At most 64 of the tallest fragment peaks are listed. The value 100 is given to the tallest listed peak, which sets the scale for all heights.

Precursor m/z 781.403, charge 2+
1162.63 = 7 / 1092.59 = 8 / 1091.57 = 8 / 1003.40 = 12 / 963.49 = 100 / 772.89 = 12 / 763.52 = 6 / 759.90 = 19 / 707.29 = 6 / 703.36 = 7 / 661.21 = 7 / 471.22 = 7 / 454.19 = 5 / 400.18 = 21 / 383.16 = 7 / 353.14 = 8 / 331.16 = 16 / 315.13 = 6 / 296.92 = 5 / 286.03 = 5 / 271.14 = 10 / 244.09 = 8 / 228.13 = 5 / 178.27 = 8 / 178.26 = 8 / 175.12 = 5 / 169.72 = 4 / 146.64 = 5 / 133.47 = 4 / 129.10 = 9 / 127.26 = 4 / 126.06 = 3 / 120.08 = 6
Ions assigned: 129.10 [a1], 175.12 [y1], 244.09 [internal-NE], 271.14 [b2], 315.13 [internal-NEA], 383.16 [b3-NH3], 400.18 [b3], 454.19 [b4-NH3], 471.22 [b4], 703.36 [y13^2+], 772.89 [precursor-NH3^2+], 963.49 [y9], 1162.63 [y11]
Peptide call: (carb)-LNEAKPSTIATSMR - 35%
Precursor neutral mass: 1560.791 Da

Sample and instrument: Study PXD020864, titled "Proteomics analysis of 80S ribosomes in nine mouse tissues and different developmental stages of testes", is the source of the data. Sample organism: Mus musculus. Sample details: material: testis; time: 4 weeks postnatal; extract: 80S ribosome (monosome) proteins. The proteins had been digested by trypsin. Acquired on Orbitrap Fusion Lumos with HCD.